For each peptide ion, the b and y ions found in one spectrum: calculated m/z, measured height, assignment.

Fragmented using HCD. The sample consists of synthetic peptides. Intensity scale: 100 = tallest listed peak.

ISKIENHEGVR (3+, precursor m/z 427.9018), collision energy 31
175.119 18 = y1
201.123 8 = b2
274.187 1 = y2
299.159 9 = y5++
329.218 10 = b3
331.209 25 = y3
356.180 10 = y6++
420.702 13 = y7++
460.251 27 = y4
477.244 50 = y8++
541.291 39 = y9++
584.807 100 = y10++
597.310 12 = y5
685.388 1 = b6
711.353 19 = y6
840.396 33 = y7
953.480 22 = y8

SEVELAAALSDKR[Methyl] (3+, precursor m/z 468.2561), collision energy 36
189.135 28 = y1
217.082 73 = b2
260.148 3 = y4++
316.150 6 = b3
316.690 10 = y5++
317.230 100 = y2
352.208 14 = y6++
387.727 18 = y7++
423.246 19 = y8++
432.257 7 = y3
445.193 1 = b4
479.788 8 = y9++
519.289 40 = y4
544.309 4 = y10++
632.373 43 = y5
703.410 47 = y6
774.447 52 = y7
845.484 43 = y8
958.568 14 = y9
1087.611 3 = y10

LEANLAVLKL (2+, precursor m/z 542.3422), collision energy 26
132.102 5 = y1
243.134 76 = b2
260.197 27 = y2
314.171 11 = b3
373.281 16 = y3
428.214 8 = b4
472.349 12 = y4
476.795 3 = b9++
485.800 2 = y9++
541.298 7 = b5
543.386 27 = y5
612.335 5 = b6
656.471 9 = y6
711.404 10 = b7
770.513 18 = y7
824.488 8 = b8
841.551 100 = y8
952.583 4 = b9
970.593 24 = y9

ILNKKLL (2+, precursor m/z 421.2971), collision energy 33
132.102 36 = y1
227.175 43 = b2
245.186 12 = y2
308.213 9 = y5++
341.218 6 = b3
364.755 62 = y6++
373.281 59 = y3
469.313 13 = b4
501.376 37 = y4
597.408 100 = b5
615.419 100 = y5
710.492 17 = b6
728.503 68 = y6